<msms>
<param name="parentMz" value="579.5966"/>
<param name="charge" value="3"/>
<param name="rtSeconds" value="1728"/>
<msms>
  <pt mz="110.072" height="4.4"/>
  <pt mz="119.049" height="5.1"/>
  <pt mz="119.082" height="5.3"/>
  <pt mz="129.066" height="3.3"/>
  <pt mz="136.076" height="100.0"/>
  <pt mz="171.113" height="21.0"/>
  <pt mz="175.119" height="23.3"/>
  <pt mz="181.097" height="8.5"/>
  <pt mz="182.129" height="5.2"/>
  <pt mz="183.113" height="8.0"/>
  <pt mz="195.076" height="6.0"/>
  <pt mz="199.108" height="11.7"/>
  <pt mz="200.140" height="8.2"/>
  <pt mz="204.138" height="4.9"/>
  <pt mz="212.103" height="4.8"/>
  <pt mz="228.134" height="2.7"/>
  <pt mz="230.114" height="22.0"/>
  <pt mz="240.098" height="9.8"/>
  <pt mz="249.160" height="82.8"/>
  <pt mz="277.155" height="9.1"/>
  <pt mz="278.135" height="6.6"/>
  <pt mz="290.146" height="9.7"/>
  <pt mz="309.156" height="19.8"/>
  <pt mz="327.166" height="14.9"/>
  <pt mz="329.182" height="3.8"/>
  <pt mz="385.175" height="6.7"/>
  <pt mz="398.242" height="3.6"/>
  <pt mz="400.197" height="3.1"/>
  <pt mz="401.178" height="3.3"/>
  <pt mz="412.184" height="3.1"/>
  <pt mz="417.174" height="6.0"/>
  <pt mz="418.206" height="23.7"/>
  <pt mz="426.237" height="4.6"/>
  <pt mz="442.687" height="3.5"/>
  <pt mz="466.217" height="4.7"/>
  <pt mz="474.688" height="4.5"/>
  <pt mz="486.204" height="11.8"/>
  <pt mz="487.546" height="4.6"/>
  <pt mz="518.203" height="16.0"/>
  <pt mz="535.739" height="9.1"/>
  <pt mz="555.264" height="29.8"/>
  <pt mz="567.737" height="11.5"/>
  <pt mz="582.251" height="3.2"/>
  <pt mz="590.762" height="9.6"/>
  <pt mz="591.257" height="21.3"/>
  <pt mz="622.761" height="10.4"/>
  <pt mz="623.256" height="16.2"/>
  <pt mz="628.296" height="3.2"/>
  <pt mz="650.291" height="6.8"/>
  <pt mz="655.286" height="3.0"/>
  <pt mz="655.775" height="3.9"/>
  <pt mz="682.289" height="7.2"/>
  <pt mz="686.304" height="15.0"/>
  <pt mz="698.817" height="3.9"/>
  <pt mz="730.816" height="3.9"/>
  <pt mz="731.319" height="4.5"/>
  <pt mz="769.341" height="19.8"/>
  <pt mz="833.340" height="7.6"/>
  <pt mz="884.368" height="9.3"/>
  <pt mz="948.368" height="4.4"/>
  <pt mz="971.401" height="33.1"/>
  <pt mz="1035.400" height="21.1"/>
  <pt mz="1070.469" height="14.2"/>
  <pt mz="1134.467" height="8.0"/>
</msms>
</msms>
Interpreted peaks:
immonium H	110.07
immonium Y	136.08
internal PT-CO	171.11
y1	175.12
internal PT-H2O	181.10
internal PT	199.11
internal QV-CO	200.14
internal TQ-H2O	212.10
internal QV	228.13
internal TQ	230.11
a2	249.16
b2	277.16
y4++	278.14
y2	290.15
internal PTQ-H2O	309.16
internal PTQ	327.17
internal TQV	329.18
y6-CH4SO++	385.18
y3-H2O	400.20
y3-NH3	401.18
y6++	417.17
y3	418.21
internal PTQV	426.24
y7-CH4SO++	442.69
y7++	474.69
y8-CH4SO++	486.20
y12+++	487.55
y8++	518.20
y9-CH4SO++	535.74
y4	555.26
y9++	567.74
y10-H2O++	622.76
y10-NH3++	623.26
internal PTQVSD	628.30
y11-CH4SO++	650.29
y11++	682.29
y5	686.30
y12-CH4SO++	698.82
y12++	730.82
y12++ 13C	731.32
y6-CH4SO	769.34
y6	833.34
y7-CH4SO	884.37
y7	948.37
y8-CH4SO	971.40
y8	1035.40
y9-CH4SO	1070.47
y9	1134.47
Call: YLPTQVSDM(ox)MHQDR
How sure: 98%
Modified residues: oxidation on M9
Formula: C72H113N21O25S2
Bond coverage: 11 of 13
Protein match: WD repeat domain phosphoinositide-interacting protein 1 (WIPI1, Q5MNZ9)
Neutral mass: 1735.768 Da
Residues whose order the peaks leave open: Y1-L2, T4-Q5

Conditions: The sample under study is from Homo sapiens. Ions fragmented via HCD.